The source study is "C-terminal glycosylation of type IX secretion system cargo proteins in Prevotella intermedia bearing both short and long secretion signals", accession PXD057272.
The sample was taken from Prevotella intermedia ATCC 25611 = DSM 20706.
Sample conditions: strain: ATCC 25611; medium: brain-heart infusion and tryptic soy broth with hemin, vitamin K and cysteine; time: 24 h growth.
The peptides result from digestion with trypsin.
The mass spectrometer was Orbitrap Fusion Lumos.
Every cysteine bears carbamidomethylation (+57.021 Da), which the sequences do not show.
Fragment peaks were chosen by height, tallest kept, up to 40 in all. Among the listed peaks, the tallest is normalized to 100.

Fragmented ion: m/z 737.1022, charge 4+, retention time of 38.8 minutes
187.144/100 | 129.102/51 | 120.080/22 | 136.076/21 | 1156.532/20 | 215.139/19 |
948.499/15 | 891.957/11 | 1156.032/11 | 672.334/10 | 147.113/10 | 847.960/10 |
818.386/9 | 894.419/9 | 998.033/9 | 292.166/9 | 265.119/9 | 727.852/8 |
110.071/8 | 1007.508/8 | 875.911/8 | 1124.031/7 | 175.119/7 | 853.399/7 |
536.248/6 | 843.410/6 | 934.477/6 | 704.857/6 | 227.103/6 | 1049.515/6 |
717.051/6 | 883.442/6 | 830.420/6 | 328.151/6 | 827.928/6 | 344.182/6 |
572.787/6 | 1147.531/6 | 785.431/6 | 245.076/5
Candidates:
* TIEYKPETSFNYEAGAHLNLMGGQM[+15.9949]K 0.75
* TIEYKPETSFNYEAGAHLNLM[+15.9949]GGQMK 0.10
The peaks do not settle the modification site.
What each peak is under the best match:
  187.144 a2
  129.102 y1-H2O
  120.080 immonium F
  136.076 immonium Y
  1156.532 y21 2+ iso1
  215.139 b2
  1156.032 y21 2+
  672.334 y13 2+
  147.113 y1
  818.386 y15 2+
  894.419 y8
  292.166 internal YK
  727.852 y14-H2O 2+
  110.071 immonium H
  1007.508 y9
  1124.031 y21-CH4SO 2+
  536.248 y5
  227.103 internal PE
  1049.515 b9
  830.420 y8-CH4SO
  328.151 internal PET
  344.182 b3
  572.787 y10 2+
  1147.531 y21-NH3 2+